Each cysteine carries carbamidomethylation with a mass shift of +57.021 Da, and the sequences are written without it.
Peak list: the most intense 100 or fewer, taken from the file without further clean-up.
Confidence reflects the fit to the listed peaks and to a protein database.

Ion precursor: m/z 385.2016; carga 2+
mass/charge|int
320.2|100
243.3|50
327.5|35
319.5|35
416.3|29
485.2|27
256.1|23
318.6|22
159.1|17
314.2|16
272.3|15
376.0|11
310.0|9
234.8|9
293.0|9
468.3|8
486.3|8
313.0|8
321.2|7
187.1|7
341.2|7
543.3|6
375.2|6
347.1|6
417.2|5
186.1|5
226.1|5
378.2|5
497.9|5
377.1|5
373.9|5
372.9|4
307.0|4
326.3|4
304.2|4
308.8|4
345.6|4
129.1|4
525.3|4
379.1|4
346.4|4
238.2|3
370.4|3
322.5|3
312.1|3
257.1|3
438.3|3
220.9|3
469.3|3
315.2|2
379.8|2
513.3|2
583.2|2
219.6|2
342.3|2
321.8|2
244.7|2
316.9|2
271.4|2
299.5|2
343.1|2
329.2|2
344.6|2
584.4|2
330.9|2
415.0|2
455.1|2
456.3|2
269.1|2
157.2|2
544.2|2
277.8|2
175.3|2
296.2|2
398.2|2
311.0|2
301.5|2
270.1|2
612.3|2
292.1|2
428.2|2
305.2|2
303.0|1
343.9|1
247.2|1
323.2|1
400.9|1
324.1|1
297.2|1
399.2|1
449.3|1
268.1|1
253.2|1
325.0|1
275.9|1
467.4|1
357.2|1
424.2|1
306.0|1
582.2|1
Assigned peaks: y5(2+) 293.0; b2 +KG 186.1; b3 +G 243.3; b4 +A 314.2; y2-18 310.0; y6-98 543.3; y6-98(2+) 272.3; b3-17 226.1; b6-98 525.3; prec-18(2+) 376.0; y6-98 13C 544.2
Plausible peptides: {"KGGAKT[+79.9663]K": "90%"}
Modified residues: phosphorylation on T6 | Formula: C29H57N10O12P | Calculated mass: 768.3895 Da | Matched intensity: 20% | Bonds covered: 3 of 6 | Order not fixed by the main ion series: K1-G2, K5-K7

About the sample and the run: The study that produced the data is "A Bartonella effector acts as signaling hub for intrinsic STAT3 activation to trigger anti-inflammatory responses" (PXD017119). The sample analysed here came from Mus musculus. Conditions of this sample: strain: JAWS II; extract: TiO2 phosphopeptide enrichment. Tandem mass spectra were obtained on LTQ Orbitrap Elite. Fragment m/z values are accurate only to about 0.5.